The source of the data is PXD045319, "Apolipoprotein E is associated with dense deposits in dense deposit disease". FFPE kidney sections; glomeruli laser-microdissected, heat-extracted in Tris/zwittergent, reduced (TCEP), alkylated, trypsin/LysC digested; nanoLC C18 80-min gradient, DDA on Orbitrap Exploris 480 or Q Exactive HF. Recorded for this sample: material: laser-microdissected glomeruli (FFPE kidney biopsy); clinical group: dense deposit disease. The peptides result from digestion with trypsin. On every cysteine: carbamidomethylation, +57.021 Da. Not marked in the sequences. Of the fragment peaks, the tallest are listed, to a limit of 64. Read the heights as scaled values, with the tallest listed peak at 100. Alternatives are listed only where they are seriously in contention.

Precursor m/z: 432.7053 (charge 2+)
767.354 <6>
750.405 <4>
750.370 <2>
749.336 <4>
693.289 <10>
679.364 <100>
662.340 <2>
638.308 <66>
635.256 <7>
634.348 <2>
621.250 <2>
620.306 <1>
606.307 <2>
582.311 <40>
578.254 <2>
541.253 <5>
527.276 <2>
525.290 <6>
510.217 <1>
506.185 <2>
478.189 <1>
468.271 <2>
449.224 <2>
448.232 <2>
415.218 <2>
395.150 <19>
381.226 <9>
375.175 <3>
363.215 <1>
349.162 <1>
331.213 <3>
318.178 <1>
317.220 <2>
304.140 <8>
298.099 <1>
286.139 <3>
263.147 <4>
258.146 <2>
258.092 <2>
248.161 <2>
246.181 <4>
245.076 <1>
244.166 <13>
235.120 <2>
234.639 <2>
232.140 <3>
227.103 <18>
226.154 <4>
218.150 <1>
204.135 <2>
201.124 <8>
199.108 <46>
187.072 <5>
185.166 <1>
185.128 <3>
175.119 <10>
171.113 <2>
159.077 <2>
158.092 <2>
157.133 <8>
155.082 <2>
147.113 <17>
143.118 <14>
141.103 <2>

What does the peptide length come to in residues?
7 residues.

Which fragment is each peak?
y1 +K = 147.11 | y2 +P = 244.17 | y3 +H = 381.23 | y4 +C = 541.25 | y5 +P = 638.31 | y6 +E = 767.35 | b2 +PE = 227.10 | b5 +PCH = 621.25 | y2-H2O = 226.15 | y3-H2O = 363.22 | y6-H2O = 749.34 | y6-H2O++ = 375.18 | a2 = 199.11 | internal PCH = 395.15

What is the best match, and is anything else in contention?
PEPCHPK (prob. 0.99)

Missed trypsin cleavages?
It has none.